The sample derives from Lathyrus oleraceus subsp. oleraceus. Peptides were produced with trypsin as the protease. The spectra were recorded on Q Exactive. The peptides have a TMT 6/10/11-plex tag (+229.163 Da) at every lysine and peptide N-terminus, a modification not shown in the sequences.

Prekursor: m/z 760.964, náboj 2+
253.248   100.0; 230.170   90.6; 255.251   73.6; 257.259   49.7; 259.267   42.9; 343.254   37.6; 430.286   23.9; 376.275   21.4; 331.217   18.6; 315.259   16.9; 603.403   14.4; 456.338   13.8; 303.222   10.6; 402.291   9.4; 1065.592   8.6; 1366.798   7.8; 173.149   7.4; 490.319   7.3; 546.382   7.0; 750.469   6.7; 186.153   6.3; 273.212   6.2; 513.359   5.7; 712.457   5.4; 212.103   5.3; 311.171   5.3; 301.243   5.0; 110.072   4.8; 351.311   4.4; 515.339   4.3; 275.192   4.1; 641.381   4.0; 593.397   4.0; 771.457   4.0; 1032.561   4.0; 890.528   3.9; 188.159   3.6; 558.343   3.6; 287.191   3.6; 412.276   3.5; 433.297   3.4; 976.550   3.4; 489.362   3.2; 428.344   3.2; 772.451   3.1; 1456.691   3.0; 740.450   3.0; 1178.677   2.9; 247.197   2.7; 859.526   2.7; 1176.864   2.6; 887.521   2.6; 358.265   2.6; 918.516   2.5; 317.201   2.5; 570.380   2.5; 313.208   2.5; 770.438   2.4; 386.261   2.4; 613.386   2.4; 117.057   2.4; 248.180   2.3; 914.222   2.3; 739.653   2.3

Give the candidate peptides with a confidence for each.
  LIGGSNFGGIK | 0.99

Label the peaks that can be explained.
376.28 is y1, 489.36 is y2, 546.38 is y3, 603.40 is y4, 750.47 is y5, 1065.59 is y9, 1178.68 is y10, 343.25 is b1, 456.34 is b2, 513.36 is b3, 570.38 is b4, 771.46 is b6, 918.52 is b7, 1032.56 is b9, 358.27 is y1-H2O, 315.26 is a1, 428.34 is a2, 890.53 is a7, 230.17 is whole tag